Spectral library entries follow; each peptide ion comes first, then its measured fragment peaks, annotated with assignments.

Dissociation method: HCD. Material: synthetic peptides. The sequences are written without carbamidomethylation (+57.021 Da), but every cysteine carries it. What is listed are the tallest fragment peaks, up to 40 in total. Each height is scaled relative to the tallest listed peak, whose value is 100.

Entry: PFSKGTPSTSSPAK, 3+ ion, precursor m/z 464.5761
129.10	58	y1-18
130.09	14	y1-17
147.11	31	y1
217.13	41	a2
245.13	16	b2
300.66	17	b6-18^2+
309.67	14	b6^2+
313.67	16	?
315.20	27	y3
349.19	15	b7-18^2+
350.19	17	?
379.20	57	?
387.70	77	y8^2+
402.24	16	y4
416.70	12	?
443.23	19	b4-17
443.56	18	?
445.22	16	?
446.56	14	?
449.90	19	?
452.57	41	?
455.75	18	?
458.24	21	?
458.57	100	precursor-18^3+
489.27	33	y5
507.78	14	?
509.57	18	?
530.78	21	y11^2+
568.30	54	?
574.30	52	y12^2+
590.32	42	y6
600.31	17	b6-18
618.33	26	b6
626.33	17	?
629.82	19	?
638.83	31	y13-18^2+
647.84	93	y13^2+
677.35	46	y7
774.40	51	y8
932.47	22	y10
Reliability: 0.99

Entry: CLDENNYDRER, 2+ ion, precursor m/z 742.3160
112.09	9	imm(R-17)
133.04	20	a1
175.12	33	y1
183.11	9	?
224.91	8	?
229.10	13	?
230.64	17	?
246.13	100	a2
266.22	8	?
274.12	20	b2
286.15	11	y2-18
298.14	8	?
304.16	13	y2
389.15	22	b3
444.25	8	?
460.26	29	y3
483.73	24	y7^2+
518.20	9	?
539.23	12	?
539.74	11	y8-17^2+
548.24	48	y8^2+
558.26	10	y4-17
633.69	8	?
721.33	12	y5-17
733.30	9	precursor-18^2+
733.81	16	precursor-17^2+
734.30	10	?
764.20	8	?
822.93	8	?
835.38	10	?
949.41	15	y7-17
1072.52	8	?
1078.45	10	y8-17
1150.46	11	?
1193.48	29	y9-17
1194.46	8	?
1275.99	8	?
1286.23	8	?
1328.53	11	?
1484.07	9	?
Reliability: 0.99